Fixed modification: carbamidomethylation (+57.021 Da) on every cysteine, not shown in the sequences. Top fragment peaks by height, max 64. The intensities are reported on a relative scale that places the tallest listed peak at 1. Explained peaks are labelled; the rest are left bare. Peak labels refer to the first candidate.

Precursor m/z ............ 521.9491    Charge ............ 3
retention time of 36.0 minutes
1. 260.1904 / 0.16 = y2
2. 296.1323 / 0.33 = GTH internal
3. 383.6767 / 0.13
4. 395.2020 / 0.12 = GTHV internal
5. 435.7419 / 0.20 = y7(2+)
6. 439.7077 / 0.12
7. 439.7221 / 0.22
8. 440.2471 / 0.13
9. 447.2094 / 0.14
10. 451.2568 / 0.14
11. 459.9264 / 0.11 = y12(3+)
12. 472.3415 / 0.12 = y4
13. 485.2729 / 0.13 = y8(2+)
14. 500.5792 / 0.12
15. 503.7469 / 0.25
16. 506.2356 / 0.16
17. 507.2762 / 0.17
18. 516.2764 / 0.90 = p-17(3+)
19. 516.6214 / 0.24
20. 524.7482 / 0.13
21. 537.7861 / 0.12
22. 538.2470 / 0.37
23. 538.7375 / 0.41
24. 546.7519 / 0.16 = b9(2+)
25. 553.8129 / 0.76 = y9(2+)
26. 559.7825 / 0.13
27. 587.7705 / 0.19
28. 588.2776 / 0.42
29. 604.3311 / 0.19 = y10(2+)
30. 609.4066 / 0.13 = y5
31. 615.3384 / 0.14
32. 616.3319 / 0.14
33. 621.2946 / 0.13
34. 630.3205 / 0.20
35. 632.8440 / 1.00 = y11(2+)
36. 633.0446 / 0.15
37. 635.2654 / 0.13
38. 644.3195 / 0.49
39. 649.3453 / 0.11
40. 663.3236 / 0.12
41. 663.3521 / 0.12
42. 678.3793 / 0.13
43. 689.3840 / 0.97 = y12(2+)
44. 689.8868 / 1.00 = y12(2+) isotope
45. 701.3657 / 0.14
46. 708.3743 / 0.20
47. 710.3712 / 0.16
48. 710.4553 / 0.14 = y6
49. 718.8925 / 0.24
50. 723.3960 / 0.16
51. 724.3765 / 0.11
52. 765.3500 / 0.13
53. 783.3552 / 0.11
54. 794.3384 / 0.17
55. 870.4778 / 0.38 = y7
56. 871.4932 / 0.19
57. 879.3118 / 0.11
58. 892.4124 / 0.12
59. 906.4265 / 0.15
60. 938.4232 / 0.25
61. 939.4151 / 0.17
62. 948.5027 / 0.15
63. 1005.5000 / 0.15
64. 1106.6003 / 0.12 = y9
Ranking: {"WLGTHVCTHVILK": "secure, 99%"}
Precursor error: -8.7 ppm | Backbone bonds with an ion: 10 of 12 | Species: Homo sapiens

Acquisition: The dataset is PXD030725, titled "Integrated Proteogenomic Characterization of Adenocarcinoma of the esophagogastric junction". The biological material was derived from Homo sapiens. The sample: material: esophagogastric junction tissue. The peptides come from proteins digested with trypsin. For these measurements the instrument was autoflex.